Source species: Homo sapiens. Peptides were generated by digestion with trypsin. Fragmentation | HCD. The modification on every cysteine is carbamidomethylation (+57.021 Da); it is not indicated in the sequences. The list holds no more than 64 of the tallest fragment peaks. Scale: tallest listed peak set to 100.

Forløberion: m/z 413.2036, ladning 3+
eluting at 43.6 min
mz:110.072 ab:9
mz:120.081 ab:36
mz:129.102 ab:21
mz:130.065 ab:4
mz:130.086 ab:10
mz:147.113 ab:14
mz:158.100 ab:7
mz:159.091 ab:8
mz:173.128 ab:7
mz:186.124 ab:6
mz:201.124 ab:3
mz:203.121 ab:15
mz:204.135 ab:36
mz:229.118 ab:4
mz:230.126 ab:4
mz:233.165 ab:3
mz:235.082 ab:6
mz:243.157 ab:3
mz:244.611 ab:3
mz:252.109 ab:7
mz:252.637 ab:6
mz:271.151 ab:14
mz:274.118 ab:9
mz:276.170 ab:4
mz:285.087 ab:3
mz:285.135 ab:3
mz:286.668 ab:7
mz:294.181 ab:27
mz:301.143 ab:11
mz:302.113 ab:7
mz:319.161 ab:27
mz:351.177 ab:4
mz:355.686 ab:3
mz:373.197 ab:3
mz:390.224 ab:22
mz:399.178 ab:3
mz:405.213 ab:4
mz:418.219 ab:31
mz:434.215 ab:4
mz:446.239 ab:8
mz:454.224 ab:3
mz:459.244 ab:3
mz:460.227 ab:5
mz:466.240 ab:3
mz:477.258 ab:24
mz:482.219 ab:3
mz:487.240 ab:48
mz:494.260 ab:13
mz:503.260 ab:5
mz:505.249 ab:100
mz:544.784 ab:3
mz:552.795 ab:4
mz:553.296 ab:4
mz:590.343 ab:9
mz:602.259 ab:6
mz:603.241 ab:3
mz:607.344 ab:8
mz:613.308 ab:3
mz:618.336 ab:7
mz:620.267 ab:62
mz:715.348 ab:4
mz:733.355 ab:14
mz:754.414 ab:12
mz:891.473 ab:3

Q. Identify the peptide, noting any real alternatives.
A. RGGFSLDWDGK, very high, 99%

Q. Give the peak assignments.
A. Imm-F = 120.081, y1-H2O = 129.102, y1-NH3 = 130.086, y1 = 147.113, Imm-W = 159.091, internal SL-CO = 173.128, y2-H2O = 186.124, internal SL = 201.124, y2 = 204.135, internal LD = 229.118, a3 = 243.157, y4-NH3^2 = 244.611, b3 = 271.151, internal DW-CO = 274.118, internal DW = 302.113, y3 = 319.161, a4 = 390.224, internal GFSL = 405.213, b4 = 418.219, b8^2 = 460.227, a5 = 477.258, b5-H2O = 487.240, b5 = 505.249, a6 = 590.343, y5-H2O = 602.259, y5-NH3 = 603.241, b6 = 618.336, y5 = 620.267, b7-H2O = 715.348

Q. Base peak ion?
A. m/z 505.249 = b5; the first 5 residues (RGGFS), charge 1+.